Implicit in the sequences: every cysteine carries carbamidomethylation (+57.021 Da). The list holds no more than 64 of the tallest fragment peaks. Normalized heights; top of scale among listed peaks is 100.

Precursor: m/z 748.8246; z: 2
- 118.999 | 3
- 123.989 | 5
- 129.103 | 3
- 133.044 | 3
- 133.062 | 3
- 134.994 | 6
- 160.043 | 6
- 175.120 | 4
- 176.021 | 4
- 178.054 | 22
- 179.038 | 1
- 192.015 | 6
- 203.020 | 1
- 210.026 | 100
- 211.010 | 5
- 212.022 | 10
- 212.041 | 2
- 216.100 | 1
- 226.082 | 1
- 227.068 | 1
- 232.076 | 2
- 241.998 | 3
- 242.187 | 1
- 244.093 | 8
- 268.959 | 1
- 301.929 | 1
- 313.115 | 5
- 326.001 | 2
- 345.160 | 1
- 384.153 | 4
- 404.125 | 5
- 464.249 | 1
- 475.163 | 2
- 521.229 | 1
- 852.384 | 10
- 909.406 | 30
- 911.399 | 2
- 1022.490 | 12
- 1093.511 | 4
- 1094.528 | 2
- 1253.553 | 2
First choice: DQCALGPSFWCR
Reliability: confident, 99%
Could also be: none
Elemental formula: C64H93N19O19S2
Theoretical neutral mass: 1495.6337 Da
Precursor mass error: +0.7 ppm
Matched intensity: 28%
Bonds covered: 7 of 11
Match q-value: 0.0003
Protein: Proactivator polypeptide-like 1 (PSAPL1, Q6NUJ1)
Residues: 480-491
Termini: one end was not made by the enzyme
Order taken from the database: D1-Q2, P7-F9, W10-C11
Interpreted peaks:
mz,ion
133.044,immonium C(cam)
175.120,y1
216.100,a2
226.082,b2-H2O
227.068,b2-NH3
244.093,b2
345.160,internal-CAL
404.125,b3
475.163,b4
521.229,y3
852.384,y6
909.406,y7
1022.490,y8
1253.553,y10

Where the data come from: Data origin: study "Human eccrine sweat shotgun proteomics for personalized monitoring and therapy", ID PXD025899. Sample organism: Homo sapiens. Experimental condition: material: eccrine sweat; clinical group: healthy. Peptides were produced with trypsin as the protease. Spectra were acquired on Q Exactive Plus. Processing: isotope clusters collapsed and converted to charge 1; other peaks left as measured.